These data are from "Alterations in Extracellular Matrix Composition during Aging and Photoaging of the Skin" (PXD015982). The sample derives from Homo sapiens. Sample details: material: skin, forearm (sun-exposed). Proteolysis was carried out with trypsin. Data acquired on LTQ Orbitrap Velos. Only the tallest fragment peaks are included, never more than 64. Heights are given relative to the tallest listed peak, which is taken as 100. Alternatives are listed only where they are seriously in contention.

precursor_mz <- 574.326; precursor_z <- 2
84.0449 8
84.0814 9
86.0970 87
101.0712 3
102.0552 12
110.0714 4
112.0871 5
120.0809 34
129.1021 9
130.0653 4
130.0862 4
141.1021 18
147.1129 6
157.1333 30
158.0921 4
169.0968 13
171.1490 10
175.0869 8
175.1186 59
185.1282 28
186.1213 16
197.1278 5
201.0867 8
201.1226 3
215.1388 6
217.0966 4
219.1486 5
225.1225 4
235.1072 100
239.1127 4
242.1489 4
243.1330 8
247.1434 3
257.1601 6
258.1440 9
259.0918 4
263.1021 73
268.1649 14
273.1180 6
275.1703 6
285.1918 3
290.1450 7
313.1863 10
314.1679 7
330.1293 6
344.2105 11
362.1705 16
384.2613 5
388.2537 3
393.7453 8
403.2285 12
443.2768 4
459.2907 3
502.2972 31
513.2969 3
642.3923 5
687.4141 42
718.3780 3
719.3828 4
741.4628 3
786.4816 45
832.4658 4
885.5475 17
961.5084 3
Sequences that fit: {"DFVVK[+57.0215]VIDR": "90%"}
Modified residues: carbamidomethylation on K5
Elemental formula: C52H86N14O15
Calculated monoisotopic mass: 1146.6397 Da
Cleavages seen: 7 of 8
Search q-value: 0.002
Protein: Collagen alpha-1(VI) chain (COL6A1, P12109)
Location: 636-644
Measured neutral mass: 1146.637 Da
Order not shown by the fragments: D1-F2
What each peak is: 175.1186 -> y(1) | 290.1450 -> y(2) | 403.2285 -> y(3) | 502.2972 -> y(4) | 687.4141 -> y(5) | 344.2105 -> y(5)^2 | 786.4816 -> y(6) | 393.7453 -> y(6)^2 | 885.5475 -> y(7) | 443.2768 -> y(7)^2 | 263.1021 -> b(2) | 362.1705 -> b(3) | 158.0921 -> y(1)-NH3 | 273.1180 -> y(2)-NH3 | 235.1072 -> a(2) | 219.1486 -> internal FV-CO | 247.1434 -> internal FV | 285.1918 -> internal VK[+57.0215] | 384.2613 -> internal VVK[+57.0215] | 86.0970 -> immonium L/I | 112.0871 -> immonium R-NH3 | 120.0809 -> immonium F